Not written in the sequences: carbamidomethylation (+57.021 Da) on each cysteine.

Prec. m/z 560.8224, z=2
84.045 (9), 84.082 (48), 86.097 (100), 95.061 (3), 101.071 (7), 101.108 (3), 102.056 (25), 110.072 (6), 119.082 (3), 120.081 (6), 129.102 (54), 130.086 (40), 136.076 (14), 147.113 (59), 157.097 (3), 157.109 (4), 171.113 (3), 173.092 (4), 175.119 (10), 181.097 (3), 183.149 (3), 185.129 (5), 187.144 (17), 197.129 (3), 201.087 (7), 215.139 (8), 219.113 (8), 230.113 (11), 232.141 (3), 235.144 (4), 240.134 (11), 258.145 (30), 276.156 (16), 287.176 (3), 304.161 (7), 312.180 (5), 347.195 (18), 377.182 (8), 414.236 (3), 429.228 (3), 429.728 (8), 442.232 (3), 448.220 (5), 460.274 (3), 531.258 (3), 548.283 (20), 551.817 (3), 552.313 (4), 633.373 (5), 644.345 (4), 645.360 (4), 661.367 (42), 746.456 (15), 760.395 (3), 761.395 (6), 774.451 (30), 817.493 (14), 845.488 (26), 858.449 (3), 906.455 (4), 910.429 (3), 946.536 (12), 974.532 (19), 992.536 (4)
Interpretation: RVYELIAEK, 99%
Modified residues: none; Monoisotopic mass: 1119.6288 Da; Precursor error: +1.3 ppm; From protein: Thioester reductase (TE) domain-containing protein (MXAN_3020, Q1D7Z4); Protein's organism: Myxococcus xanthus; Order not shown by the fragments: R1-E4
Peak identities:
| m/z | ion |
|---|---|
| 147.11 | y1 |
| 276.16 | y2 |
| 347.20 | y3 |
| 460.27 | y4 |
| 548.28 | b4 |
| 661.37 | b5 |
| 774.45 | b6 |
| 845.49 | b7 |
| 974.53 | b8 |
| 129.10 | y1-H2O |
| 130.09 | y1-NH3 |
| 258.15 | y2-H2O |
| 531.26 | b4-NH3 |
| 644.35 | b5-NH3 |
| 633.37 | a5 |
| 746.46 | a6 |
| 817.49 | a7 |
| 946.54 | a8 |
| 551.82 | prec-H2O^2 |
| 552.31 | prec-NH3^2 |
| 173.09 | internal AE-CO |
| 185.13 | internal IA |
| 201.09 | internal AE |
| 84.05 | imm E-H2O |
| 84.08 | imm K-NH3 |
| 86.10 | imm L/I |
| 101.11 | imm K |
| 102.06 | imm E |
| 136.08 | imm Y |

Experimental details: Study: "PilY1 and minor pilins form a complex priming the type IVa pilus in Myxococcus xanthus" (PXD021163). Source organism: Myxococcus xanthus DK 1622. Sample conditions: strain: DK1622 derivative. Digestion of the proteins employed trypsin. MS instrument: Q Exactive.